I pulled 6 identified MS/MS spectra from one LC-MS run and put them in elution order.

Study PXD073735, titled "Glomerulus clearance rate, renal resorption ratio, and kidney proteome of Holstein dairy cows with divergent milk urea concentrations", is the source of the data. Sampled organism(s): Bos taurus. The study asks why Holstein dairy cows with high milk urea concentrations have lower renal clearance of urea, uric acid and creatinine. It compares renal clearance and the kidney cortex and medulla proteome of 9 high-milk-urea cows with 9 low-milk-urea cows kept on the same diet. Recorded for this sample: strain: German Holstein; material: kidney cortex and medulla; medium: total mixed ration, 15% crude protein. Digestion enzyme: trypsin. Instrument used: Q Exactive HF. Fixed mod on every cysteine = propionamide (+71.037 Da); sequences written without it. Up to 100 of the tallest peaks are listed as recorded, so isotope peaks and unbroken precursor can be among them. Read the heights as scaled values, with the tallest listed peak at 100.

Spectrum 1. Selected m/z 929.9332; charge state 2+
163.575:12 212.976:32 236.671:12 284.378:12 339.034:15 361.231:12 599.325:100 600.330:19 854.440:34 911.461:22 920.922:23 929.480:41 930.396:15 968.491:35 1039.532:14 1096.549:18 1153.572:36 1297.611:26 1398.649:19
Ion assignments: 599.325 y6; 600.330 y6 isotope; 854.440 y9; 911.461 y10; 920.922 p-H2O^2; 968.491 y11; 1039.532 y12; 1096.549 y13; 1153.572 y14; 1297.611 y16; 1398.649 y17
First choice: GSGTGTTGSGGAGGPGTPGAAQR
Conf.: 90%
Modified residues: none; Calculated monoisotopic mass: 1857.8565 Da

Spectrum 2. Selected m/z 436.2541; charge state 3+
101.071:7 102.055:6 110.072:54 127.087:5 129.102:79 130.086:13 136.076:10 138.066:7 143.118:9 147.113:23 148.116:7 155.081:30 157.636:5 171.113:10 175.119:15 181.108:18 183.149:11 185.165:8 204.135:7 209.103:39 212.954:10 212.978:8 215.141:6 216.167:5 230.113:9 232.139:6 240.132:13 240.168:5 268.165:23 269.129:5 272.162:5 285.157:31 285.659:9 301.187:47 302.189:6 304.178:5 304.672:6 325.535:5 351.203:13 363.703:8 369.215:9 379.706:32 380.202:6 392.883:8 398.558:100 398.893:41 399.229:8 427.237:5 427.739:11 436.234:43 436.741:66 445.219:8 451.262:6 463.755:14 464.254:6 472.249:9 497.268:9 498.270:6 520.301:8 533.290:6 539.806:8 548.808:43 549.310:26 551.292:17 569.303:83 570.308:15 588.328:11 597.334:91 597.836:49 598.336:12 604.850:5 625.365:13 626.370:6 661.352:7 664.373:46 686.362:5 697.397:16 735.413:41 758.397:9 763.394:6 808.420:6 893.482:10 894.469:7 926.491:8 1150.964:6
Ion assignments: 101.071 Q immonium; 129.102 y1-H2O; 130.086 y1-NH3; 147.113 y1; 148.116 y1 isotope; 183.149 a2; 204.135 y2; 240.168 a3; 268.165 b3; 272.162 int. GLT; 285.157 y6^2; 285.659 y6^2 isotope; 301.187 y3; 302.189 y3 isotope; 369.215 int. PGLT; 398.558 y12^3; 398.893 y12^3 isotope; 399.229 y12^3 2nd isotope; 463.755 y9^2; 464.254 y9^2 isotope; 472.249 y5; 497.268 int. PGLTQ; 498.270 int. PGLTQ isotope; 520.301 y10^2; 539.806 y11-H2O^2; 548.808 y11^2; 549.310 y11^2 isotope; 569.303 y6; 570.308 y6 isotope; 588.328 y12-H2O^2; 597.334 y12^2; 597.836 y12^2 isotope; 598.336 y12^2 2nd isotope; 625.365 int. PGLTQK; 626.370 int. PGLTQK isotope; 697.397 y7
First choice: IPGLTQKPGNPGK
Conf.: 99%
Modified residues: none; Calculated monoisotopic mass: 1305.7405 Da

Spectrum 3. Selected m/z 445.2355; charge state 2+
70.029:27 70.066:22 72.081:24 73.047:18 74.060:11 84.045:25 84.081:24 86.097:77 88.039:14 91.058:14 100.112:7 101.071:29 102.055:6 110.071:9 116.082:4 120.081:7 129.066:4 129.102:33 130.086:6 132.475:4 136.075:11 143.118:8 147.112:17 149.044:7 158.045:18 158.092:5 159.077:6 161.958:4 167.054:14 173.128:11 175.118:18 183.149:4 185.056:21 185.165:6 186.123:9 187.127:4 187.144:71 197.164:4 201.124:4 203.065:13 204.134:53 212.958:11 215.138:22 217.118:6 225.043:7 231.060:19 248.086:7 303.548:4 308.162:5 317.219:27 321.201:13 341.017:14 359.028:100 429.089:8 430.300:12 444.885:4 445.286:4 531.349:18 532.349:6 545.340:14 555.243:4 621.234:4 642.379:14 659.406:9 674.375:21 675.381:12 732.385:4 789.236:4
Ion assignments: 74.060 T immonium; 84.045 Q-NH3 immonium; 84.081 K-NH3 immonium; 86.097 L/I immonium; 88.039 a1; 101.071 Q immonium; 129.102 y1-H2O; 130.086 y1-NH3; 147.112 y1; 186.123 y2-H2O; 203.065 a2; 204.134 y2; 231.060 b2; 317.219 y3; 321.201 y6-H2O^2; 430.300 y4; 531.349 y5; 532.349 y5 isotope; 555.243 b5-H2O; 642.379 y6-NH3; 659.406 y6
First choice: DDQTLLGK
Conf.: 99%
Modified residues: none; Calculated monoisotopic mass: 888.4553 Da

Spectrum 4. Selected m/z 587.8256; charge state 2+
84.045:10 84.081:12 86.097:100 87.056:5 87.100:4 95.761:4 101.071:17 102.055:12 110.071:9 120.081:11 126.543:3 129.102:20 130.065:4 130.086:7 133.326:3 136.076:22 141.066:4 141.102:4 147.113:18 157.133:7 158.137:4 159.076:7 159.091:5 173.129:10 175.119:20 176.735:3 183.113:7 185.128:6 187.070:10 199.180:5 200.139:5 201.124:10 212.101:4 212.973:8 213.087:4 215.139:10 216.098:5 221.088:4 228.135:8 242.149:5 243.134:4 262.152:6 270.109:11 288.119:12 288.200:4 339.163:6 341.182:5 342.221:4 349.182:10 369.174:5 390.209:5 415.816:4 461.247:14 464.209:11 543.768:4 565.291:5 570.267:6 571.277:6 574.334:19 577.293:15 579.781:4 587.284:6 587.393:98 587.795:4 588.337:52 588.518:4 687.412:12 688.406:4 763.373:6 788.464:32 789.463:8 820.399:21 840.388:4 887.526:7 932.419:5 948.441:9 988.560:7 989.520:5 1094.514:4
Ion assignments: 84.045 E-H2O immonium; 86.097 L/I immonium; 87.100 L/I immonium isotope; 101.071 Q immonium; 102.055 E immonium; 159.076 a2; 175.119 y1; 187.070 b2; 262.152 y2; 270.109 b3-H2O; 288.119 b3; 369.174 b4-H2O; 390.209 y3; 461.247 y4; 574.334 y5; 687.412 y6; 788.464 y7; 789.463 y7 isotope; 887.526 y8; 988.560 y9
First choice: GETVTILAQSR
Conf.: 99%
Modified residues: none; Calculated monoisotopic mass: 1173.6354 Da
Further peaks fit a co-eluting peptide: INQGWLDSSR (2+, m/z 588.29): 228.135 b2; 349.182 y3; 464.209 y4; 577.293 y5; 763.373 y6; 820.399 y7

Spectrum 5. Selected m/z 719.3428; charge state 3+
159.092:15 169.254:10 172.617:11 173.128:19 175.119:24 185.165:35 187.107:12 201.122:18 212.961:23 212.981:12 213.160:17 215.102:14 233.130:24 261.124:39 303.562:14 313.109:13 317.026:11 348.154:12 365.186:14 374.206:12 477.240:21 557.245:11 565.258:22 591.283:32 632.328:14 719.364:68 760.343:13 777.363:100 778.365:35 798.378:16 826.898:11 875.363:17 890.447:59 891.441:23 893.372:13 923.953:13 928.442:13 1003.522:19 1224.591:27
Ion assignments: 159.092 W immonium; 175.119 y1; 233.130 a2; 261.124 b2; 348.154 int. SPY; 374.206 int. PYL; 477.240 y4; 591.283 y5; 632.328 y10^2; 760.343 y6-NH3; 777.363 y6; 778.365 y6 isotope; 875.363 b8-H2O; 890.447 y7; 893.372 b8; 1003.522 y8
First choice: M(ox)LNSNTESPYLIWNNSTR
Conf.: 90%
Modified residues: oxidation on M1; Calculated monoisotopic mass: 2155.0004 Da

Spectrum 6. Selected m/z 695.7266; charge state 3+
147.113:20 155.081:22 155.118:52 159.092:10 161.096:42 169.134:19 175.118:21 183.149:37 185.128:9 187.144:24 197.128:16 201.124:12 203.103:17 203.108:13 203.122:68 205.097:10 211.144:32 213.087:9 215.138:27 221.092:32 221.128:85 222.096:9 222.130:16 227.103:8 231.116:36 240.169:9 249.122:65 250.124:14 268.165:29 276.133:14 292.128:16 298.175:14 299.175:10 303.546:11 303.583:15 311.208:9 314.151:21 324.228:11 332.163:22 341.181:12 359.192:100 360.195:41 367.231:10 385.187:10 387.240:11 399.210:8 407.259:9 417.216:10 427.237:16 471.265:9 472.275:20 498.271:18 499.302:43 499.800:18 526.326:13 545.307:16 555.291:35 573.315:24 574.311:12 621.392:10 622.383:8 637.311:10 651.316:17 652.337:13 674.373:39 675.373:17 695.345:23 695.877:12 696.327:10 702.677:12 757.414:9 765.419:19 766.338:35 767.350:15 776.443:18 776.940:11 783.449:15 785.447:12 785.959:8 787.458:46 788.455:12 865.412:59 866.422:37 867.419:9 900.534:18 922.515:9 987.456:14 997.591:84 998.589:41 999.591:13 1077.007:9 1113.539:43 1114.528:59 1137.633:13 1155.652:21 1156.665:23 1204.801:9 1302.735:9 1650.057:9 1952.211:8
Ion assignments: 147.113 y1; 203.122 a2; 231.116 b2; 268.165 int. PGL; 314.151 b3-H2O; 324.228 int. PLL; 332.163 b3; 341.181 y3-H2O; 359.192 y3; 360.195 y3 isotope; 417.216 int. MTIA; 427.237 b4-H2O; 472.275 y4; 498.271 b5-H2O; 499.302 y9^2; 499.800 y9^2 isotope; 526.326 int. PLLTT; 573.315 y5; 652.337 b7-H2O; 674.373 y6; 675.373 y6 isotope; 765.419 b8-H2O; 776.443 y15-H2O^2; 776.940 y15-H2O^2 isotope; 783.449 b8; 785.447 y15^2; 787.458 y7; 788.455 y7 isotope; 900.534 y8; 997.591 y9; 998.589 y9 isotope; 999.591 y9 2nd isotope; 1137.633 y11-H2O; 1155.652 y11; 1156.665 y11 isotope; 1302.735 y12
First choice: VMTIAPGLFGTPLLTTLPDK
Conf.: 99%
Modified residues: none; Calculated monoisotopic mass: 2084.1591 Da